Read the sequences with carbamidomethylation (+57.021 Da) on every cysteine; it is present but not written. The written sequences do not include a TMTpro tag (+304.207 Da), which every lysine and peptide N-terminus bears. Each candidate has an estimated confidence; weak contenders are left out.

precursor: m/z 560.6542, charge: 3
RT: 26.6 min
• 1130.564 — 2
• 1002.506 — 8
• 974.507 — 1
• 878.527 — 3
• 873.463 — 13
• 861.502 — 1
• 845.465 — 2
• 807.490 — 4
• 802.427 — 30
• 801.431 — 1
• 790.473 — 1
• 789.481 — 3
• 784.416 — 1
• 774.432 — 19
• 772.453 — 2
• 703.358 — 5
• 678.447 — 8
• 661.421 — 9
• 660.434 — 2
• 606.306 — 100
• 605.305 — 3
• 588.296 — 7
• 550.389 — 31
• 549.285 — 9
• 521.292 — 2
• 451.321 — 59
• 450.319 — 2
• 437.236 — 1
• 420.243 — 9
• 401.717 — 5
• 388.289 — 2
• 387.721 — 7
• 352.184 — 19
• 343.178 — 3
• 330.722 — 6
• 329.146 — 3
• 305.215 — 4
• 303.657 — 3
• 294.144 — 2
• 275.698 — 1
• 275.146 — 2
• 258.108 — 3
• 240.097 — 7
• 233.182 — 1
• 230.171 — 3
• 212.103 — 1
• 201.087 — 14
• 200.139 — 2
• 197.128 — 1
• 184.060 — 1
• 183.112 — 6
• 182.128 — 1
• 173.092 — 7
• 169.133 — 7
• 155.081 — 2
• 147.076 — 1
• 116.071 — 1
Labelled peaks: 451.321 = y1, 550.389 = y2, 275.698 = y2²⁺, 678.447 = y3, 807.490 = y4, 878.527 = y5, 420.243 = b1, 549.285 = b2, 606.306 = b3, 703.358 = b4, 802.427 = b5, 873.463 = b6, 1002.506 = b7, 1130.564 = b8, 660.434 = y3-H2O, 661.421 = y3-NH3, 789.481 = y4-H2O, 861.502 = y5-NH3, 588.296 = b3-H2O, 784.416 = b5-H2O, 521.292 = a2, 774.432 = a5, 845.465 = a6, 974.507 = a7, 155.081 = int GP, 169.133 = int PV-CO, 173.092 = int AE-CO, 197.128 = int PV, 201.087 = int AE, 240.097 = int EQ-H2O, 258.108 = int EQ, 329.146 = int AEQ, 305.215 = whole tag
Leading candidate: DEGPVAEQVK (almost certain, 99%)
Modified residues: only the fixed ones
Molecular formula: C61[13C]14H124N14[15N]4O24
Calculated mass: 1678.9387 Da
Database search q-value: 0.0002
Source protein: Ataxin-2-like protein (ATXN2L, Q8WWM7)
Protein positions: 646-655
Observed mass: 1678.941 Da
Residues the ladder does not order: none

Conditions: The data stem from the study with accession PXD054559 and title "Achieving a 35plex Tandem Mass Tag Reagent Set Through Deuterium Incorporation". Taxonomy: Homo sapiens. Conditions of this sample: material: cells. Digestion was done with trypsin. Method used for fragmentation: HCD.